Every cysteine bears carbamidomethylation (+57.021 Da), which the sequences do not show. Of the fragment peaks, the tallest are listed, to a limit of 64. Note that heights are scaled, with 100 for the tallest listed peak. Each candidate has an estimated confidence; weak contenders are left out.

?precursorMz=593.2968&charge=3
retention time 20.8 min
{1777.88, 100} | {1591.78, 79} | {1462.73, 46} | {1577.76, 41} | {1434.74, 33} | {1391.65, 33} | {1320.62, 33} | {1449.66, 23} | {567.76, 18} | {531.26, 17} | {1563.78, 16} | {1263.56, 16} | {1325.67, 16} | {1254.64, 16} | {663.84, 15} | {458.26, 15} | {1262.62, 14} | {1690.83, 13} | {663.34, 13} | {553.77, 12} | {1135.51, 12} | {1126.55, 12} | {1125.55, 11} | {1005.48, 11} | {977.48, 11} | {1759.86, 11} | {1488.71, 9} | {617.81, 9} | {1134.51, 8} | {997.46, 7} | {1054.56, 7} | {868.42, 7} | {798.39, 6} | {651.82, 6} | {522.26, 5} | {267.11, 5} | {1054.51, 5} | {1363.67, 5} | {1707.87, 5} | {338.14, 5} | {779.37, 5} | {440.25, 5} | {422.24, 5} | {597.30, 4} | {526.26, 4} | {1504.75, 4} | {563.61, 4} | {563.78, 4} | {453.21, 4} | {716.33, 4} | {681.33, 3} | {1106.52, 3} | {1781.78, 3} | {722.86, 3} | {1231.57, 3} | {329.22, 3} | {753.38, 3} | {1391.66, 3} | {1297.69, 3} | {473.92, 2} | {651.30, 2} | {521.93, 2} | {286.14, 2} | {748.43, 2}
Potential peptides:
- SLKEPIRDDAEAHEPA	very strong
Formula: C75H120N22O28
Monoisotopic mass: 1776.8642 Da
Precursor mass error: +2.4 ppm
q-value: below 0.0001
Protein: Phosphatidylglycerol--prolipoprotein diacylglyceryl transferase (lgt, B8GZV6)
Protein positions: 287-302
Protein's organism: Caulobacter vibrioides
Neutral mass: 1776.869 Da
Peak labels: [(267.11, "int HE"), (329.22, "b3"), (338.14, "int EAH"), (440.25, "b4-H2O"), (453.21, "y4"), (458.26, "b4"), (597.30, "int PIRDD"), (651.82, "y12-H2O^2+"), (663.34, "b12^2+"), (663.84, "b12^2+ M+1"), (716.33, "y13-H2O^2+"), (722.86, "b13-H2O^2+"), (1054.56, "b9"), (1254.64, "b11"), (1320.62, "y12"), (1325.67, "b12"), (1434.74, "a13"), (1449.66, "y13"), (1462.73, "b13"), (1563.78, "a14"), (1577.76, "y14"), (1591.78, "b14"), (1690.83, "y15"), (1777.88, "p")]

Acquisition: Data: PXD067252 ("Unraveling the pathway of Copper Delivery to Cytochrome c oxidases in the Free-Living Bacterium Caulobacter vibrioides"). Species of origin: Caulobacter vibrioides NA1000. Conditions of this sample: strain: NA1000; material: whole cells. Digestion protease: trypsin. The instrument used was timsTOF Pro.